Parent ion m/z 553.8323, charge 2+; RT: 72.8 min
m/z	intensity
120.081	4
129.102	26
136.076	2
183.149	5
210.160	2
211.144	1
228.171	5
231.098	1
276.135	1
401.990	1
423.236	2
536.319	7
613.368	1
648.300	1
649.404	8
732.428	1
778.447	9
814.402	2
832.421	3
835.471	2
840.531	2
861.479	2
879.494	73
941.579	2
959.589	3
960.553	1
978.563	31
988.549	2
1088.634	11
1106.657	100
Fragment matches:
* 423.236 = y3 +RTF
* 536.319 = y4 +L
* 649.404 = y5 +L
* 778.447 = y6 +E
* 879.494 = y7 +T
* 978.563 = y8 +V
* 228.171 = b2 +KV
* 840.531 = b7
* 941.579 = b8 +T
* 861.479 = y7-H2O
* 960.553 = y8-H2O
* 210.160 = b2-H2O
* 211.144 = b2-NH3
* 1106.657 = prec
* 231.098 = int(TE)
* 120.081 = imm. F
Candidate peptides:
#1 KVTELLRTF (confident, 99%)
Monoisotopic mass: 1105.6495 Da | Protein: Syntaxin-binding protein 2 (STXBP2, Q15833) | Protein positions: 302-310 | Observed mass: 1105.650 Da | Order taken from the database: none

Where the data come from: The sample material stems from Homo sapiens. Which protease was used? None; the peptides were measured undigested. Instrument used: Orbitrap Ascend.